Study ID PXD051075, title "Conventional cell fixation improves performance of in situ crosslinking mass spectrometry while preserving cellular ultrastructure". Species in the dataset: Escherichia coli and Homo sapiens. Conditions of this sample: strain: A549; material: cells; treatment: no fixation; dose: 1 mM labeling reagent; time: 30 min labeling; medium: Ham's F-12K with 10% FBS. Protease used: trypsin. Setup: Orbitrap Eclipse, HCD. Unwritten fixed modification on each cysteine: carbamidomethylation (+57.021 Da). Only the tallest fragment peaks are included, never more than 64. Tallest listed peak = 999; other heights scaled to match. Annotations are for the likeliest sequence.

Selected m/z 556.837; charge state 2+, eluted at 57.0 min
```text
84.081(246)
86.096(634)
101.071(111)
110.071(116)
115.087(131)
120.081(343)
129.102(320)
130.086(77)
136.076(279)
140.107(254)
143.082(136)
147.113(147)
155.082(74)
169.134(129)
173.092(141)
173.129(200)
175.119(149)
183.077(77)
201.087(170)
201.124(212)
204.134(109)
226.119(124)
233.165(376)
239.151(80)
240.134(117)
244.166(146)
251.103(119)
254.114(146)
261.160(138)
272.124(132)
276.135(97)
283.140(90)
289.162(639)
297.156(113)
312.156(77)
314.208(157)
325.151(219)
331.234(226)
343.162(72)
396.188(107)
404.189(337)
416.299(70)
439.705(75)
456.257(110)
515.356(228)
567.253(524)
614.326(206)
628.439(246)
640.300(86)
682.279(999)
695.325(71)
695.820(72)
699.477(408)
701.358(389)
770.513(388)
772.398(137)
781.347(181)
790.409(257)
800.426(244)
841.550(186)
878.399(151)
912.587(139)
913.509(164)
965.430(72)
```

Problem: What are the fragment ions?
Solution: y(1) +K at 147.113, y(2) +K[Propionyl] at 331.234, y(3) +K[Propionyl] at 515.356, y(4) +L at 628.439, y(5) +A at 699.477, y(6) +A at 770.513, y(7) +A at 841.550, y(8) +A at 912.587, b(2) +EA at 201.087, b(3) +A at 272.124, b(4) +A at 343.162, y(1)-H2O at 129.102, y(1)-NH3 at 130.086, y(2)-NH3 at 314.208, b(2)-H2O at 183.077, b(3)-H2O at 254.114, b(4)-H2O at 325.151, b(5)-H2O at 396.188, a(2) at 173.092, imm K-NH3 at 84.081, imm L/I at 86.096

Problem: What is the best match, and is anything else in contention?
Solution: {"EAAAAALK[Propionyl]K[Propionyl]K": "probable, 90%"}

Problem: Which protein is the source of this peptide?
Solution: NAD(P)H dehydrogenase [quinone] 1 (NQO1, P15559, Homo sapiens), residues 24 to 33 (shared; other genes: 1).

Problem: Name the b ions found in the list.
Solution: b2, b3 and b4.